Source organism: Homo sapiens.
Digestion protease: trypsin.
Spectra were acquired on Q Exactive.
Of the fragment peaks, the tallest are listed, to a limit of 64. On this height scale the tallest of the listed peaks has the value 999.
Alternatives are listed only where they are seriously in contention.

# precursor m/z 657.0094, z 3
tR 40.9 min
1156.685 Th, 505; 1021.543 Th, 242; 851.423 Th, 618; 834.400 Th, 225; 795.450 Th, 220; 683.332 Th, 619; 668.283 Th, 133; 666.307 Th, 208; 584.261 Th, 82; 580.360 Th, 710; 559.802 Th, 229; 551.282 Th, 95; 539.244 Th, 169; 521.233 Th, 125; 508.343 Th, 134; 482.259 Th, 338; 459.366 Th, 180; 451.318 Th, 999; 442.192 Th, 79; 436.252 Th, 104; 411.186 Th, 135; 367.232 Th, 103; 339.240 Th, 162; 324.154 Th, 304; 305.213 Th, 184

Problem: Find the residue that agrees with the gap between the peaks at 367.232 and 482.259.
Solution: Gap of 115.027 observed, consistent with residue mass 115.027 for aspartate (D).

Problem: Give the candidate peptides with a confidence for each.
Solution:
* PGLVDSNPAPPESQEK[TMTpro] - secure, 99%

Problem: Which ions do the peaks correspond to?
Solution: 305.213 is tag ion, 324.154 is int. PPE, 339.240 is a4, 367.232 is b4, 411.186 is int. PPES, 442.192 is int. PESQ, 451.318 is y1, 482.259 is b5, 539.244 is int. PPESQ, 551.282 is b6-H2O, 559.802 is y7²⁺, 580.360 is y2, 666.307 is b7-NH3, 668.283 is int. PPESQE, 683.332 is b7, 795.450 is y4, 834.400 is b9-NH3, 851.423 is b9, 1021.543 is y6

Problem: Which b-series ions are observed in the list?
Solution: b4, b5, b7 and b9.

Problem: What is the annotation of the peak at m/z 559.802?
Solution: The signal at m/z 559.802 corresponds to y7²⁺, namely the last 7 residues (PPESQEK), charge 2+.

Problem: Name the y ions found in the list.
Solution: y1, y2, y4, y6 and y7.

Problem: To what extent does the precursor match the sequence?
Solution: The computed m/z is 657.0114; the error is therefore -3.1 ppm.